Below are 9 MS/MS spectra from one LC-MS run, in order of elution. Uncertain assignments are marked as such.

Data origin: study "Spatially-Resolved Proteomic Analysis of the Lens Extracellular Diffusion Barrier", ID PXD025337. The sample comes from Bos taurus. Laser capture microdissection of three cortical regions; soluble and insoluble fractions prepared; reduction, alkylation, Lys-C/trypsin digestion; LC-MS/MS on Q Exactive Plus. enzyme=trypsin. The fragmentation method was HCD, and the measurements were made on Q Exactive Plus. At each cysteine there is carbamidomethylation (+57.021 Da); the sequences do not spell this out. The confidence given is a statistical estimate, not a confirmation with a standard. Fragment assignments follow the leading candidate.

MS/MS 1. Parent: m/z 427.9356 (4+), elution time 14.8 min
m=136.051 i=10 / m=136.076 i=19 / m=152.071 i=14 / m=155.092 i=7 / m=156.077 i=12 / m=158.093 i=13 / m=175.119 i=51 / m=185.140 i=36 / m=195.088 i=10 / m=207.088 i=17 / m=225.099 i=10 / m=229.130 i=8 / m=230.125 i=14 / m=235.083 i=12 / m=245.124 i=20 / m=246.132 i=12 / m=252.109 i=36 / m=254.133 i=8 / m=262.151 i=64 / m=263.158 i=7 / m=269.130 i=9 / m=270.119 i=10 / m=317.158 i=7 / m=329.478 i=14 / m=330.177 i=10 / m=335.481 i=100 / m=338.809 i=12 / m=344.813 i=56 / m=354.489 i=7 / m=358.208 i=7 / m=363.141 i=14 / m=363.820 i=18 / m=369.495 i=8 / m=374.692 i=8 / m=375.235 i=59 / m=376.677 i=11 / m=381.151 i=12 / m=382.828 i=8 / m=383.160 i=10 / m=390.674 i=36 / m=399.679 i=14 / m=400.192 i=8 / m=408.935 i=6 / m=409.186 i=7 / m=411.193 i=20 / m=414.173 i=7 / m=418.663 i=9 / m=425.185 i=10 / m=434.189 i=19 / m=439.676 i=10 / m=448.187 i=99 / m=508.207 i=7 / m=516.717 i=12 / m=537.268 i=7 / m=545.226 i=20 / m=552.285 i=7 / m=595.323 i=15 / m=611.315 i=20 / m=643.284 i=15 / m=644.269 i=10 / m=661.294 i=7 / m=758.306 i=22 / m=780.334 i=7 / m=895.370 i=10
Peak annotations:
mz,ion
175.119,y1+
262.151,y2+
375.235,y3+
252.109,b2+
381.151,b3+
269.130,b4++
780.334,b6+
390.674,b6++
895.370,b7+
448.187,b7++
516.717,b8++
344.813,b8+++
545.226,b9++
363.820,b9+++
158.093,y1-NH3+
245.124,y2-NH3+
358.208,y3-NH3+
235.083,b2-NH3+
363.141,b3-H2O+
439.676,b7-NH3++
508.207,b8-NH3++
195.088,int HG
400.192,int NER
136.076,Imm-Y
Sequence: HNERQDDHGY[Phospho]ISR picked at isotope +2
Estimated confidence: good, 90%
Elemental formula: C66H100N25O27P
Bonds covered: 10 of 12
Neutral mass: 1707.713 Da (M+2 peak)

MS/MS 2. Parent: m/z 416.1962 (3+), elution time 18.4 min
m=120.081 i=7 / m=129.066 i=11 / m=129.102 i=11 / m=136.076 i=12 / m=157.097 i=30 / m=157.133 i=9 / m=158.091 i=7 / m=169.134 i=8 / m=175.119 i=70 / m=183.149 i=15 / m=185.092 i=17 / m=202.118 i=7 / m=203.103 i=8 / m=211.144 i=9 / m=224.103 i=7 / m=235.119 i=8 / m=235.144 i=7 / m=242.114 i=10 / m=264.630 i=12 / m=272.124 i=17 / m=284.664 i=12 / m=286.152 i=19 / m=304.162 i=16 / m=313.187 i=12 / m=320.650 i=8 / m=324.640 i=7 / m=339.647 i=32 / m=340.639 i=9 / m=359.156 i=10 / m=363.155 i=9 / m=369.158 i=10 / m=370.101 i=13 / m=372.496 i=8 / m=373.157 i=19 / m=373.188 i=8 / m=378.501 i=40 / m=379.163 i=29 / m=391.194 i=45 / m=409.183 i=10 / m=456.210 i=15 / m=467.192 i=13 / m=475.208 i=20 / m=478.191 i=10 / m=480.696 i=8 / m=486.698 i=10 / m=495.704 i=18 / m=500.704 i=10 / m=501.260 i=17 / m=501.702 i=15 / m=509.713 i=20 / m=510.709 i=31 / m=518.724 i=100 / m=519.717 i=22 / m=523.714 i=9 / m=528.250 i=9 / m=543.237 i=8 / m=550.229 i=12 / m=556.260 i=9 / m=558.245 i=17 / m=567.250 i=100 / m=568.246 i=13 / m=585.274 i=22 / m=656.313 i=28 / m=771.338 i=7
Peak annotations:
mz,ion
175.119,y1+
304.162,y2+
391.194,y3+
528.250,y4+
264.630,y4++
585.274,y5+
656.313,y6+
475.208,y9++
518.724,y10++
567.250,y11++
378.501,y11+++
211.144,b2+
158.091,y1-NH3+
286.152,y2-H2O+
373.188,y3-H2O+
568.246,y5-NH3+
509.713,y10-H2O++
558.245,y11-H2O++
183.149,a2+
129.066,int AG
129.102,int GV-CO
157.097,int GV
185.092,int PS
224.103,int PSG-H2O
242.114,int PSG
478.191,int PSGVD[Cation:Na]
Sequence: IPSGVDAGHSER and a sodium ion in place of a proton (+21.982 Da), position not fixed by the fragments
Estimated confidence: good, 90%
Neutral mass: 1245.567 Da

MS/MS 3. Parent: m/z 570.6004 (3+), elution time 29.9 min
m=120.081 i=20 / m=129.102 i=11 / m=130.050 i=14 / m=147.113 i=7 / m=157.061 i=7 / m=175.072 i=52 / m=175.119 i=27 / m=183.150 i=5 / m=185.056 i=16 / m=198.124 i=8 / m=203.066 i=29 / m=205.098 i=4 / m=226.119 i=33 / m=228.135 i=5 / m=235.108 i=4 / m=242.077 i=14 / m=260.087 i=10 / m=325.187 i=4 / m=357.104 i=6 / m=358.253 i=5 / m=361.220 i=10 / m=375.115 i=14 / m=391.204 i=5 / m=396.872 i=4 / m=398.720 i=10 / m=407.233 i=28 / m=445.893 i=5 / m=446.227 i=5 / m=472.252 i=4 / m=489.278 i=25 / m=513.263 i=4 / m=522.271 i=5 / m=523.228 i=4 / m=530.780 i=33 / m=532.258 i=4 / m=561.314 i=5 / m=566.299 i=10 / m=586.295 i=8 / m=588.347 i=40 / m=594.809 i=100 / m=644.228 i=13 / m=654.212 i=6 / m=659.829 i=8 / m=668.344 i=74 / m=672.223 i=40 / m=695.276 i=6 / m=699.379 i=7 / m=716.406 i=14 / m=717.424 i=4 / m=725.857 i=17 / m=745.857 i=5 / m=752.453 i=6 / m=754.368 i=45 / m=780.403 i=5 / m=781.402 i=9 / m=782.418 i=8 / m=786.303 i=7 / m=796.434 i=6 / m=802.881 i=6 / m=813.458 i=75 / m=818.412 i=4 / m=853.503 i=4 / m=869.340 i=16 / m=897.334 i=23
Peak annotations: none
Sequence: unidentified
Neutral mass: 1708.779 Da

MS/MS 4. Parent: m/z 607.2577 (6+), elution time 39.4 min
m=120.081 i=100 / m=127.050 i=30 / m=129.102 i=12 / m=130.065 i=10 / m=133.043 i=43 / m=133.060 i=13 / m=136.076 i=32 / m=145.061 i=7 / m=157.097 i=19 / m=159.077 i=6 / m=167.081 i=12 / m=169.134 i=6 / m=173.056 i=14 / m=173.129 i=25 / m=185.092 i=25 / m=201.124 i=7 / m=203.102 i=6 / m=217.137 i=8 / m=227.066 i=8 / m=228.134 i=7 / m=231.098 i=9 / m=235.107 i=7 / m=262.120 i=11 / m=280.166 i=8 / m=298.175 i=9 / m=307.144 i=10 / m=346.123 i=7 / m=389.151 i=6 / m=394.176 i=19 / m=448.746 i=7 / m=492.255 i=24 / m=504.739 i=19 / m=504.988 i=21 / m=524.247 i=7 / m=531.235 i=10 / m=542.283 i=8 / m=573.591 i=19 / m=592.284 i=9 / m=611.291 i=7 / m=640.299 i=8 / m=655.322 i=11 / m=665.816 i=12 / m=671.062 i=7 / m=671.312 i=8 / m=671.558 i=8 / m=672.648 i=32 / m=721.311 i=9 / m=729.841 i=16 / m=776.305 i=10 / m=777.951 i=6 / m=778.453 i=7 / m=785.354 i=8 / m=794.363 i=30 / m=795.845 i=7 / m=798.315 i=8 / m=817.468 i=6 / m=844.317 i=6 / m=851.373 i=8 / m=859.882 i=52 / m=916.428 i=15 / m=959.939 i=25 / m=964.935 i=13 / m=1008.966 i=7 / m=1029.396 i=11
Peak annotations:
mz,ion
307.144,y2+
394.176,y3+
531.235,y4+
592.284,y9++
665.816,y10++
729.841,y11++
794.363,y12++
859.882,y13++
573.591,y13+++
916.428,y14++
611.291,y14+++
959.939,y15++
640.299,y15+++
672.648,y16+++
173.056,b2+
129.102,y1-H2O+
785.354,y12-H2O++
851.373,y13-NH3++
145.061,a2+
157.097,int PS-CO
167.081,int PS-H2O
173.129,int SI-CO
185.092,int PS
201.124,int SI
203.102,int TT
231.098,int ET
262.120,int FN
280.166,int PSI-H2O
298.175,int PSI
346.123,int TED
389.151,int MEQ
120.081,Imm-F
133.043,Imm-C(cam)
Sequence: GDFNGQMHETTEDCPSIMEQFHMREVHSCK picked at isotope +1
Estimated confidence: fair, 80%
Alternative assignments: GDFN[Deamidated]GQMHETTEDCPSIMEQFHMREVHSCK, speculative, 10%
Neutral mass: 3637.503 Da (M+1 peak)

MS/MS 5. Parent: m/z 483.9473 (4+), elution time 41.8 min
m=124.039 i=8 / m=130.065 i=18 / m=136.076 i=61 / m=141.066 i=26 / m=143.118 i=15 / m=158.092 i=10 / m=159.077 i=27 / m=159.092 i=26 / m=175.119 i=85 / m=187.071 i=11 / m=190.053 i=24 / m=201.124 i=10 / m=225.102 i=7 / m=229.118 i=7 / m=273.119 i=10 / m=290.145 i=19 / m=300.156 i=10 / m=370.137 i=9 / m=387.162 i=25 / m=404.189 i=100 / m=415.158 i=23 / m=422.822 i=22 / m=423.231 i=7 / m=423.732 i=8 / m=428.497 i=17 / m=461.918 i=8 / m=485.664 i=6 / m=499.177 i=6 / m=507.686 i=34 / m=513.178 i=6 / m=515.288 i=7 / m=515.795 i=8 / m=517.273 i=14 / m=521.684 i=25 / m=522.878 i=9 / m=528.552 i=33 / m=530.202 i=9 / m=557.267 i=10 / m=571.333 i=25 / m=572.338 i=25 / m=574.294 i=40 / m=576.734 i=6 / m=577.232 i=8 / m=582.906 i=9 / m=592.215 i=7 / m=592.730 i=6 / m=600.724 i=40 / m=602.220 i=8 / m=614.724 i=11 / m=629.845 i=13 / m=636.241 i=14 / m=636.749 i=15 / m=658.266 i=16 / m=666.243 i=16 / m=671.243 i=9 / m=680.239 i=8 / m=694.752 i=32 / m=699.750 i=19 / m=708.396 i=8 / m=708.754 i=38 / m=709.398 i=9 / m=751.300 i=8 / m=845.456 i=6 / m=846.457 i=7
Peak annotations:
mz,ion
175.119,y1+
290.145,y2+
404.189,y3+
517.273,y4+
574.294,y5+
528.552,y12+++
582.906,y13+++
187.071,b2+
521.684,b8++
614.724,b9++
680.239,b10++
708.754,b11++
158.092,y1-NH3+
273.119,y2-NH3+
387.162,y3-NH3+
557.267,y5-NH3+
671.243,b10-H2O++
699.750,b11-H2O++
159.077,a2+
136.076,Imm-Y
159.092,Imm-W
Sequence: GEYPEYQHWMGLNDR plus a calcium ion in place of two protons (+37.947 Da), site not determined
Estimated confidence: good, 90%
Neutral mass: 1931.760 Da

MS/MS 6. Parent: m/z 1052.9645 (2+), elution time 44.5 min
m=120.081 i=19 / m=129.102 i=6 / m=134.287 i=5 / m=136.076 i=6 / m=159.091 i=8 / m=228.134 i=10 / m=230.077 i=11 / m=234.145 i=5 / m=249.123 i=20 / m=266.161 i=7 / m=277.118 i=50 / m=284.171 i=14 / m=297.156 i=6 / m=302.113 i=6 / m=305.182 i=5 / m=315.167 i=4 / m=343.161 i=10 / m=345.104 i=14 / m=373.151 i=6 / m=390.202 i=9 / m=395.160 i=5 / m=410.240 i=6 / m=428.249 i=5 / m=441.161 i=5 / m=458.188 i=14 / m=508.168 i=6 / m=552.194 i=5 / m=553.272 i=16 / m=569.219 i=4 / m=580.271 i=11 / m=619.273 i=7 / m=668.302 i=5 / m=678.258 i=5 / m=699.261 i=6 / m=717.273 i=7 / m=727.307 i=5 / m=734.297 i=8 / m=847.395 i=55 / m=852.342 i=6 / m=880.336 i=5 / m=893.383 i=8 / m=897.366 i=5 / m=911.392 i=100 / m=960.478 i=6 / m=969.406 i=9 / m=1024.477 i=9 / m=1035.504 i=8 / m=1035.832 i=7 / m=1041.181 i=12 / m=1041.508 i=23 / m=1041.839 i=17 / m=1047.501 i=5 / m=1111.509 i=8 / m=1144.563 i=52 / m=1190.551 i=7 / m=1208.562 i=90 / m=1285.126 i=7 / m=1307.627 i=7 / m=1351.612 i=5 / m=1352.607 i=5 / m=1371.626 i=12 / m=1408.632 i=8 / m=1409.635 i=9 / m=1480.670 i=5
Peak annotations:
mz,ion
234.145,y2+
305.182,y3+
580.271,y5+
727.307,y6+
911.392,y8+
1024.477,y9+
1111.509,y10+
1208.562,y11+
1371.626,y12+
277.118,b2+
390.202,b3+
619.273,b5+
734.297,b6+
897.366,b7+
129.102,y1-H2O+
847.395,y8-CH4SO+
893.383,y8-H2O+
960.478,y9-CH4SO+
1144.563,y11-CH4SO+
1190.551,y11-H2O+
1307.627,y12-CH4SO+
717.273,b6-NH3+
880.336,b7-NH3+
249.123,a2+
228.134,int LN
230.077,int ND
343.161,int LND
345.104,int NDD
458.188,int LNDD
508.168,int NDDY
678.258,int PSM[Oxidation]GW[Dioxidation]A
120.081,Imm-F
136.076,Imm-Y
159.091,Imm-W
Sequence: FELNDDYPSLPSM[Oxidation]GW[Dioxidation]ASK
Estimated confidence: good, 85%
Elemental formula: C93H133N21O33S
Bonds covered: 12 of 17
Neutral mass: 2103.914 Da

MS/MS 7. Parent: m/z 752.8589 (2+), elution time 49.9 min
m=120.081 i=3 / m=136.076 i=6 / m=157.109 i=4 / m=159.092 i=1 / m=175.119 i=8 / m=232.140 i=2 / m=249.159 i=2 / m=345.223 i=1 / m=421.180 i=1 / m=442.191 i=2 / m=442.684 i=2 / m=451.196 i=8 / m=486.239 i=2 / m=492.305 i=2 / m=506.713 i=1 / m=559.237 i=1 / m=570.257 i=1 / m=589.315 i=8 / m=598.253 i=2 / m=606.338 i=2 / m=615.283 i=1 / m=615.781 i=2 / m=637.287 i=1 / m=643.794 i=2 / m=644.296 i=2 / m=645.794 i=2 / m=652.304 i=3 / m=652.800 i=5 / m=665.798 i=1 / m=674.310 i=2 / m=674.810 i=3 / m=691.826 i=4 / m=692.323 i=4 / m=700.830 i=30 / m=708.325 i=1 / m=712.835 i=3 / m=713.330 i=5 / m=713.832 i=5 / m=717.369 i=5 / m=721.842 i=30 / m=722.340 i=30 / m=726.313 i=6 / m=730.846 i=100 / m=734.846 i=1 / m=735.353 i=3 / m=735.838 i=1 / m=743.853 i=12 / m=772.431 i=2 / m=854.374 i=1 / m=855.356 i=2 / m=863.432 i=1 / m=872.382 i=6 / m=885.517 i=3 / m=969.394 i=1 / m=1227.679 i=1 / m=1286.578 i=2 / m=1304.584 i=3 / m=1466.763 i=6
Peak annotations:
mz,ion
175.119,y1+
232.140,y2+
345.223,y3+
606.338,y5+
863.432,y7+
645.794,y10++
157.109,y1-H2O+
589.315,y5-NH3+
717.369,y6-H2O+
506.713,y8-H2O++
637.287,y10-NH3++
743.853,parent-H2O++
120.081,Imm-F
Sequence: LTIFEQENFLGR with a calcium ion in place of two protons (+37.947 Da) (unlocalised)
Estimated confidence: tentative, 40%
Neutral mass: 1503.703 Da

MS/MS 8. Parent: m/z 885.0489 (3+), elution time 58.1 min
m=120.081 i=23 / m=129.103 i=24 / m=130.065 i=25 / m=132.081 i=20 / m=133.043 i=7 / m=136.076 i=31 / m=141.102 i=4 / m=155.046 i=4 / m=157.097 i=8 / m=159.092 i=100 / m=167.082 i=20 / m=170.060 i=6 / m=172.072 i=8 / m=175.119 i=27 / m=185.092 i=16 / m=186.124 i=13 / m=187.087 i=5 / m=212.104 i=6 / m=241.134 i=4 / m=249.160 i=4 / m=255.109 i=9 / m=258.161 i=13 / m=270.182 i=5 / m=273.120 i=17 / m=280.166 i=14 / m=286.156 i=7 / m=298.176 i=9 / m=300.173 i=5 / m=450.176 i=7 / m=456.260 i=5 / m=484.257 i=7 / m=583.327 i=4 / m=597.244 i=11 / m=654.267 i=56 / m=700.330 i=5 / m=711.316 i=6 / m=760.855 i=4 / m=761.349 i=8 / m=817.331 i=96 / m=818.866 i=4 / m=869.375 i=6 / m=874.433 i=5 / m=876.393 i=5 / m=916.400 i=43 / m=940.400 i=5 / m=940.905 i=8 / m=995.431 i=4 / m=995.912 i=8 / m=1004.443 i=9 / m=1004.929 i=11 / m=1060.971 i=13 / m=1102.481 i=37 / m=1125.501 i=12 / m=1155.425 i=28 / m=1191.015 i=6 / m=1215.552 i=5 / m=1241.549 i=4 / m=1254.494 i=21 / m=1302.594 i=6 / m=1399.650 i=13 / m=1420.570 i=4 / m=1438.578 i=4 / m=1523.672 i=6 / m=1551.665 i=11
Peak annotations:
mz,ion
175.119,y1+
450.176,y3+
597.244,y4+
654.267,y5+
817.331,y6+
916.400,y7+
1102.481,y8+
1215.552,y9+
1302.594,y10+
1399.650,y11+
700.330,y11++
940.400,y15++
1060.971,y17++
1125.501,y18++
1191.015,y19++
1241.549,y20++
172.072,b2+
273.120,b3+
1155.425,b10+
1254.494,b11+
1438.578,b13+
1551.665,b14+
995.431,y16-H2O++
995.912,y16-NH3++
155.046,b2-NH3+
255.109,b3-H2O+
1420.570,b13-H2O+
1523.672,a14+
157.097,int PS-CO
167.082,int PS-H2O
185.092,int PS
258.161,int WV-CO
280.166,int PSL-H2O
286.156,int WV
298.176,int PSL
300.173,int LW
484.257,int PSLW
583.327,int PSLWV
120.081,Imm-F
133.043,Imm-C(cam)
136.076,Imm-Y
159.092,Imm-W
940.905,y15++ 13C
Sequence: GNTMEIQEDDVPSLWVYGFCDR with a sodium ion in place of a proton (+21.982 Da); the site is not settled
Estimated confidence: good, 90%
Neutral mass: 2652.125 Da

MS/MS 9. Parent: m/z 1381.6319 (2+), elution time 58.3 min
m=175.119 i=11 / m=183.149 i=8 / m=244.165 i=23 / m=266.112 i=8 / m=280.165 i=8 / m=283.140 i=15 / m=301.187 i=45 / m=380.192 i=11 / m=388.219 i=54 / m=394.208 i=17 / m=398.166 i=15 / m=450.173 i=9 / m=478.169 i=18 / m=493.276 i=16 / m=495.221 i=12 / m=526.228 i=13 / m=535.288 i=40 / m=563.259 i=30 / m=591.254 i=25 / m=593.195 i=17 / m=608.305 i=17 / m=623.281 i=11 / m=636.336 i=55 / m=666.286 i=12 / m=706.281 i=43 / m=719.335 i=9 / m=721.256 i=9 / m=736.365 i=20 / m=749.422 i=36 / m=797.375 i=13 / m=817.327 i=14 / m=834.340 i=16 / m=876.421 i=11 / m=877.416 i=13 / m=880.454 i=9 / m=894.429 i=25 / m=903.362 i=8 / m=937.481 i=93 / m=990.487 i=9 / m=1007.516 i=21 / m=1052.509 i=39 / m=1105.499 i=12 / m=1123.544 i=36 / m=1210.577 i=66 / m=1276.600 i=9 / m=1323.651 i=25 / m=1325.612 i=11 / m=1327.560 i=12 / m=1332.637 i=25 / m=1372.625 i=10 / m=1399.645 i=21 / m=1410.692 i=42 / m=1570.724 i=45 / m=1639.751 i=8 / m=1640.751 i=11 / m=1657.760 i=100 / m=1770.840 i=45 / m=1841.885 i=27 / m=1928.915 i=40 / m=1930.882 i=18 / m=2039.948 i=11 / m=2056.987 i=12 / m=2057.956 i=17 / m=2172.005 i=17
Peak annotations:
mz,ion
244.165,y2+
301.187,y3+
388.219,y4+
535.288,y5+
636.336,y6+
749.422,y7+
880.454,y8+
937.481,y9+
1052.509,y10+
1123.544,y11+
1210.577,y12+
1323.651,y13+
1410.692,y14+
1570.724,y15+
1657.760,y16+
1770.840,y17+
1841.885,y18+
1928.915,y19+
2172.005,y21+
591.254,b5+
706.281,b6+
834.340,b7+
1105.499,b10+
1639.751,y16-H2O+
877.416,y17-NH3++
2039.948,y20-NH3+
280.165,b3-H3PO4+
394.208,b4-H3PO4+
493.276,b5-H3PO4+
608.305,b6-H3PO4+
736.365,b7-H3PO4+
903.362,b8-H2O+
894.429,b9-H3PO4+
1007.516,b10-H3PO4+
183.149,a2+
563.259,a5+
1332.637,parent-H3PO4++
1372.625,parent-H2O++
478.169,int PS[Phospho]NV
593.195,int PS[Phospho]NVD
721.256,int PS[Phospho]NVDQ
1640.751,y16-H2O+ 13C
Sequence: LPS[Phospho]NVDQSALSCSLSADGMLTFSGPK
Estimated confidence: good, 95%
Elemental formula: C113H185N30O44PS2
Bonds covered: 20 of 25
Neutral mass: 2761.249 Da